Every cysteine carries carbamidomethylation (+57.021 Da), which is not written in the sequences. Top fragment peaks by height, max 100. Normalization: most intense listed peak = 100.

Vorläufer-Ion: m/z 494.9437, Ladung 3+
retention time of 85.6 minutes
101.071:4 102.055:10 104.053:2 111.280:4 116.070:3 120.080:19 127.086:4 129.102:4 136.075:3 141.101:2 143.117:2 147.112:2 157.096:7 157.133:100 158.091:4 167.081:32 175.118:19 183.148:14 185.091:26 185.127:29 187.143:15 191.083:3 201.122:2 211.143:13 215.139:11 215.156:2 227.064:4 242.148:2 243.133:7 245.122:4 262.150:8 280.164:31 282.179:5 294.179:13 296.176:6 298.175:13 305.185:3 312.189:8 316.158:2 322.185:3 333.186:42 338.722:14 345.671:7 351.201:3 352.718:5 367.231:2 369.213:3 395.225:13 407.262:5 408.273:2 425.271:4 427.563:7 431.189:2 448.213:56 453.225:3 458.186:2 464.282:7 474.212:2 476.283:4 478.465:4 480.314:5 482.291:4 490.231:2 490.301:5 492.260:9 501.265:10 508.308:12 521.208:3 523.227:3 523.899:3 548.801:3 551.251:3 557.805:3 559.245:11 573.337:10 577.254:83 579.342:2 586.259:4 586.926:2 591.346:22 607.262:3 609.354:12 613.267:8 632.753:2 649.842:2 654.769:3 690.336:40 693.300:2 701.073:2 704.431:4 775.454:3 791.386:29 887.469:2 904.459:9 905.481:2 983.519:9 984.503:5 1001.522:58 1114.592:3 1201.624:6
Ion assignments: [(175.118, "y1"), (262.150, "y2"), (333.186, "y3"), (448.213, "y4"), (577.254, "y5"), (690.336, "y6"), (345.671, "y6++"), (791.386, "y7"), (904.459, "y8"), (1001.522, "y9"), (501.265, "y9++"), (1114.592, "y10"), (557.805, "y10++"), (1201.624, "y11"), (649.842, "y12++"), (185.127, "b2"), (282.179, "b3"), (369.213, "b4"), (482.291, "b5"), (579.342, "b6"), (158.091, "y1-NH3"), (245.122, "y2-NH3"), (316.158, "y3-NH3"), (431.189, "y4-NH3"), (559.245, "y5-H2O"), (983.519, "y9-H2O"), (984.503, "y9-NH3"), (492.260, "y9-H2O++"), (548.801, "y10-H2O++"), (351.201, "b4-H2O"), (464.282, "b5-H2O"), (157.133, "a2"), (157.096, "internal-PS-CO"), (167.081, "internal-PS-H2O"), (183.148, "internal-LP-CO"), (185.091, "internal-PS"), (187.143, "internal-LT-CO"), (201.122, "internal-SL"), (211.143, "internal-LP"), (215.139, "internal-LT"), (243.133, "internal-LE"), (280.164, "internal-LPS-H2O"), (294.179, "internal-PLT-H2O"), (298.175, "internal-LPS"), (312.189, "internal-PLT"), (395.225, "internal-PSLP"), (425.271, "internal-LPLT"), (508.308, "internal-PSLPL"), (609.354, "internal-PSLPLT"), (102.055, "E immonium")]
ID: ALPSLPLTLEDASR (0.99)
Modified residues: none
Error: +0.2 ppm
Share of listed intensity explained: 79%
Bond coverage: 12 of 13
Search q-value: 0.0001
Neutral mass: 1481.809 Da

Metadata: Sample from Marchantia polymorpha. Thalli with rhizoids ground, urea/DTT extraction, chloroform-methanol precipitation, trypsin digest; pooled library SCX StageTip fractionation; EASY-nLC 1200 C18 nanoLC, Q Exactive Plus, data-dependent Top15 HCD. Experimental condition: run type: fraction series; material: thallus with rhizoids; pooled conditions: Tak-1, Tak-2, Mpfer-1, Mpmri-1; extract: strong cation exchange fractionation; fraction: SCX fraction 7. The peptides result from digestion with trypsin. Acquisition: HCD on Q Exactive Plus.